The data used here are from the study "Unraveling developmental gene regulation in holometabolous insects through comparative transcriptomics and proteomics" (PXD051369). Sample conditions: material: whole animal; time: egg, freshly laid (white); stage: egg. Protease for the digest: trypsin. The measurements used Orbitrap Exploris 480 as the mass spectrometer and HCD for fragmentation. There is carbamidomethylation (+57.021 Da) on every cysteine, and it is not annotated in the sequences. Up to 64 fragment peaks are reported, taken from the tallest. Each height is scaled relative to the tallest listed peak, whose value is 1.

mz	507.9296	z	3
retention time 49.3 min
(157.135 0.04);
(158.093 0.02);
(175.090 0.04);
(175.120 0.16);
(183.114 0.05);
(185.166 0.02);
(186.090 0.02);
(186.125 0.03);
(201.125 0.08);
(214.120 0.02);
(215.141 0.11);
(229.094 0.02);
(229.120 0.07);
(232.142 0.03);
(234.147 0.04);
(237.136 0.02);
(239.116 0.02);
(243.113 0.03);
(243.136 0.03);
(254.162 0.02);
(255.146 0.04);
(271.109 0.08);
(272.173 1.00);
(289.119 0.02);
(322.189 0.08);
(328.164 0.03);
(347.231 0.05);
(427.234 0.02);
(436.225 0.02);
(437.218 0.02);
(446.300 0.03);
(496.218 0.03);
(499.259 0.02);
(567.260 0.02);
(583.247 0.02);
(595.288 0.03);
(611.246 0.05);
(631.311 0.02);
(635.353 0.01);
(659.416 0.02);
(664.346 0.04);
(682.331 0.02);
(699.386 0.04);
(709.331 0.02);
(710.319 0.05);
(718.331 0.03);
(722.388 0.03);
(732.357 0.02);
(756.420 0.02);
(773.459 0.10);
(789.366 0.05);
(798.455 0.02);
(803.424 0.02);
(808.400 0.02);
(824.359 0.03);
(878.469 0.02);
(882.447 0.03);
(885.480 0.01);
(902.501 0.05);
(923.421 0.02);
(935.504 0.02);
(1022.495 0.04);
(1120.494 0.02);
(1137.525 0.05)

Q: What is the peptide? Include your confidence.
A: IDTEQHVNVVDPR [0.99]

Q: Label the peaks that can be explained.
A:
175.120 → y(1)
272.173 → y(2)
699.386 → y(6)
798.455 → y(7)
935.504 → y(8)
229.120 → b(2)
158.093 → y(1)-NH3
254.162 → y(2)-H2O
255.146 → y(2)-NH3
201.125 → a(2)
186.125 → internal VN-CO
214.120 → internal VN
237.136 → internal HV
496.218 → internal TEQH
Likely also present: LENNVVLSK/2 at m/z 508.30, with y(2) 234.147, b(2) 243.136, y(3) 347.231, y(4) 446.300, y(6) 659.416, y(7) 773.459, y(8) 902.501